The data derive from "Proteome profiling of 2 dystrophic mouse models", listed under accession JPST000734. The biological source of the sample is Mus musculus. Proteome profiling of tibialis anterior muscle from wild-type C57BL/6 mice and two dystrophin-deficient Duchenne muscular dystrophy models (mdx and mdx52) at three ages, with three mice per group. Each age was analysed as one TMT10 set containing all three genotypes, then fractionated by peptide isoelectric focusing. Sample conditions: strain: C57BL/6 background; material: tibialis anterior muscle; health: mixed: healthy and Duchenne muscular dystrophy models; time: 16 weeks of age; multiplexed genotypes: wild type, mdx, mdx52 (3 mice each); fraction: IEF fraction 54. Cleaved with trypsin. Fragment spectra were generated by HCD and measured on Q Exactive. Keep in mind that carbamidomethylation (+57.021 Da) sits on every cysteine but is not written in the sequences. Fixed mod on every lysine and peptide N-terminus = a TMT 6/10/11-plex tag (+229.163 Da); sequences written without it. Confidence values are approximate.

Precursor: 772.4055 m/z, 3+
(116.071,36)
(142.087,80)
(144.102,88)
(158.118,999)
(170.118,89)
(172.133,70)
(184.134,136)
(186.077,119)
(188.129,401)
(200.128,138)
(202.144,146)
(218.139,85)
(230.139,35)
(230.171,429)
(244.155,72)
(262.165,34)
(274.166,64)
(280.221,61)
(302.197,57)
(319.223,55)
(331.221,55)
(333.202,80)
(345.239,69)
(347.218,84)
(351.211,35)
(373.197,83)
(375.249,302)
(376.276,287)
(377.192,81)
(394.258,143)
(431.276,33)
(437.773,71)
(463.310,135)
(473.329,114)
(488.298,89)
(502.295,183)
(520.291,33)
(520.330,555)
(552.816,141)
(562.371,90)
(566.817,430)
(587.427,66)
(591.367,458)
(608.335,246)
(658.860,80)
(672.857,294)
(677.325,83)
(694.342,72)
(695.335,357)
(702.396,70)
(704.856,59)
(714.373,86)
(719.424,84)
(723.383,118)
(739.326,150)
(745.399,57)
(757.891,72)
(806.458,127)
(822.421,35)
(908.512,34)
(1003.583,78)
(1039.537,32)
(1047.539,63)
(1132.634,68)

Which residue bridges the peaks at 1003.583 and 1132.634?
It works out to 129.051, which fits glutamate (E) (residue mass 129.043).

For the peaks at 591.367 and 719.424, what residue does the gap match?
Observed difference: 128.057. Matching residue: glutamine (Q). Residue mass: 128.059.

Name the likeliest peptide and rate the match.
* KAESEEM[+15.9949]ETSQAGSK - 99%

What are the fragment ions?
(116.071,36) none
(142.087,80) none
(144.102,88) none
(158.118,999) none
(170.118,89) none
(172.133,70) none
(184.134,136) none
(186.077,119) none
(188.129,401) none
(200.128,138) none
(202.144,146) none
(218.139,85) none
(230.139,35) none
(230.171,429) tag ion
(244.155,72) none
(262.165,34) none
(274.166,64) none
(280.221,61) none
(302.197,57) none
(319.223,55) none
(331.221,55) none
(333.202,80) none
(345.239,69) none
(347.218,84) none
(351.211,35) y5-18^2+
(373.197,83) none
(375.249,302) none
(376.276,287) y1
(377.192,81) none
(394.258,143) b3^2+
(431.276,33) none
(437.773,71) b4^2+
(463.310,135) y2
(473.329,114) none
(488.298,89) none
(502.295,183) b5^2+
(520.291,33) none
(520.330,555) y3
(552.816,141) none
(562.371,90) none
(566.817,430) b6^2+
(587.427,66) b1
(591.367,458) y4
(608.335,246) none
(658.860,80) none
(672.857,294) none
(677.325,83) none
(694.342,72) none
(695.335,357) none
(702.396,70) y5-17
(704.856,59) b8^2+
(714.373,86) none
(719.424,84) y5
(723.383,118) none
(739.326,150) none
(745.399,57) none
(757.891,72) none
(806.458,127) y6
(822.421,35) none
(908.512,34) none
(1003.583,78) b5
(1039.537,32) none
(1047.539,63) none
(1132.634,68) b6